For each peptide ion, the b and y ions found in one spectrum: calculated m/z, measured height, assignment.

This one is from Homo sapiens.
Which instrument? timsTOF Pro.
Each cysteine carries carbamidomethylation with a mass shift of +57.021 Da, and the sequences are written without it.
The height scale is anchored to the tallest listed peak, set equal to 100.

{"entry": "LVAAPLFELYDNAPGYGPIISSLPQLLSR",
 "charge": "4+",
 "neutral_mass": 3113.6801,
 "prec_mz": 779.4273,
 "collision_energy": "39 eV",
 "ions": {"262.151": [13, "y2"],"284.197": [16, "b3"],"355.234": [7, "b4"],"357.219": [13, "y6^2+"],"375.235": [17, "y3"],"413.761": [10, "y7^2+"],"452.287": [10, "b5"],"457.277": [5, "y8^2+"],"488.319": [5, "y4"],"557.335": [6, "y10^2+"],"565.371": [28, "b6"],"616.378": [13, "y5"],"662.403": [10, "y12^2+"],"712.439": [5, "b7"],"713.430": [100, "y6"],"772.446": [5, "y14^2+"],"826.515": [11, "y7"],"841.482": [12, "b8"],"849.483": [20, "y16^2+"],"885.001": [9, "y17^2+"],"913.547": [8, "y8"],"954.566": [17, "b9"],"1000.579": [17, "y9"],"1113.663": [6, "y10"],"1117.629": [5, "b10"],"1226.747": [8, "y11"],"1232.656": [2, "b11"],"1323.799": [7, "y12"],"1346.699": [2, "b12"],"1380.821": [5, "y13"],"1417.736": [8, "b13"]}}

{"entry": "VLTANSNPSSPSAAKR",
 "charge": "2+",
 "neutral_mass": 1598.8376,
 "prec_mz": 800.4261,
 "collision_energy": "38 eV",
 "ions": {"586.320": [81, "b6"],"629.373": [100, "y6"],"900.490": [62, "y9"],"1014.533": [28, "y10"],"1101.565": [27, "y11"]}}

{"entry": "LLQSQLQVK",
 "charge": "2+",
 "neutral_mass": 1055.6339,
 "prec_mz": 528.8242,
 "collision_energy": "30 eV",
 "ions": {"374.240": [63, "y3"],"442.266": [63, "b4"],"487.324": [96, "y4"],"615.382": [29, "y5"],"702.414": [100, "y6"],"830.473": [96, "y7"],"943.557": [38, "y8"]}}

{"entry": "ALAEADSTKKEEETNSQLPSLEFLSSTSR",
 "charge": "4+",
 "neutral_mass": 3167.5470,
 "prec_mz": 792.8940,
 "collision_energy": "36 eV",
 "ions": {"363.199": [12, "y3"],"385.208": [58, "b4"],"399.211": [52, "y7^2+"],"450.231": [36, "y4"],"537.263": [100, "y5"],"612.317": [49, "y11^2+"],"650.347": [45, "y6"],"658.304": [20, "b7"],"752.362": [62, "b14^2+"],"776.404": [27, "y14^2+"],"797.415": [57, "y7"],"833.426": [11, "y15^2+"],"883.950": [13, "y16^2+"],"916.929": [41, "b17^2+"],"926.458": [35, "y8"],"973.471": [10, "b18^2+"],"1015.542": [23, "b10"],"1039.542": [38, "y9"],"1065.513": [45, "b20^2+"],"1126.574": [10, "y10"],"1186.577": [33, "b22^2+"],"1464.769": [9, "y13"]}}

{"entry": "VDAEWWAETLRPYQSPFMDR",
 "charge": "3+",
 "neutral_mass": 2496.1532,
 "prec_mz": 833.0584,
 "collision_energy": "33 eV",
 "ions": {"215.103": [83, "b2"],"415.182": [32, "b4"],"570.761": [36, "y9^2+"],"601.262": [37, "b5"],"648.811": [100, "y10^2+"],"820.398": [16, "y13^2+"],"855.917": [67, "y14^2+"],"858.378": [25, "b7"],"948.957": [37, "y15^2+"],"1041.996": [29, "y16^2+"],"1043.462": [29, "y8"],"1106.518": [40, "y17^2+"],"1199.550": [51, "y19^2+"]}}

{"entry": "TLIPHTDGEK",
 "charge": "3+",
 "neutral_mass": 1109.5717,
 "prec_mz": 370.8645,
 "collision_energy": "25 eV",
 "ions": {"333.177": [89, "y3"],"448.204": [81, "y4"],"549.251": [100, "y5"],"686.310": [95, "y6"],"783.363": [59, "y7"]}}

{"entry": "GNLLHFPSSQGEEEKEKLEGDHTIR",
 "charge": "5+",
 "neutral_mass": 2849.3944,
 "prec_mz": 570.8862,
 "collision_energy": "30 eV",
 "ions": {"263.658": [50, "y4^2+"],"285.156": [68, "b3"],"288.203": [22, "y2"],"321.172": [34, "y5^2+"],"349.683": [30, "y6^2+"],"389.251": [59, "y3"],"398.240": [27, "b4"],"470.746": [25, "y8^2+"],"526.310": [94, "y4"],"535.299": [56, "b5"],"599.315": [30, "y10^2+"],"634.307": [35, "b12^2+"],"641.337": [15, "y5"],"663.362": [53, "y11^2+"],"682.367": [42, "b6"],"698.358": [100, "y6"],"727.884": [50, "y12^2+"],"779.420": [5, "b7"],"792.405": [42, "y13^2+"],"827.397": [85, "b15^2+"],"827.401": [62, "y7"],"856.926": [32, "y14^2+"],"866.452": [8, "b8"],"885.437": [46, "y15^2+"],"940.485": [62, "y8"],"953.484": [26, "b9"],"992.982": [33, "y17^2+"],"1036.498": [23, "y18^2+"],"1068.580": [19, "y9"],"1077.029": [18, "b19^2+"],"1085.025": [21, "y19^2+"],"1197.622": [17, "y10"]}}

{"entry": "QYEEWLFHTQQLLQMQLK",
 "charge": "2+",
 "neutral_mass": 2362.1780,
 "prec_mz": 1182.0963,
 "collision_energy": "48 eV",
 "ions": {"647.354": [61, "y5"],"760.439": [100, "y6"],"849.378": [82, "b6"],"873.523": [74, "y7"],"1230.688": [49, "y10"]}}

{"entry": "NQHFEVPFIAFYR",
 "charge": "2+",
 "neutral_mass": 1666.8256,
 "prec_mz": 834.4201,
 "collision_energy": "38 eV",
 "ions": {"380.168": [47, "b3"],"485.251": [25, "y3"],"527.236": [51, "b4"],"556.288": [84, "y4"],"656.279": [100, "b5"],"669.372": [45, "y5"],"755.347": [89, "b6"],"816.440": [63, "y6"],"913.493": [49, "y7"],"999.468": [65, "b8"],"1012.561": [46, "y8"],"1141.604": [58, "y9"],"1288.672": [55, "y10"]}}

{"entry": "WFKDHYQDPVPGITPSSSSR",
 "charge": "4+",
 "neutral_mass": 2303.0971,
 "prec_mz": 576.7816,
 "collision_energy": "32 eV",
 "ions": {"310.654": [56, "y6^2+"],"349.183": [9, "y3"],"436.215": [26, "y4"],"446.230": [6, "y9^2+"],"503.233": [34, "b7^2+"],"523.247": [11, "y5"],"560.746": [23, "b8^2+"],"577.277": [4, "b4"],"620.300": [100, "y6"],"650.331": [14, "y13^2+"],"707.333": [10, "b11^2+"],"714.336": [17, "b5"],"714.360": [9, "y14^2+"],"721.348": [19, "y7"],"735.844": [17, "b12^2+"],"792.386": [23, "b13^2+"],"877.399": [10, "b6"],"891.453": [2, "y9"],"1005.458": [12, "b7"],"1120.485": [22, "b8"],"1316.606": [14, "b10"]}}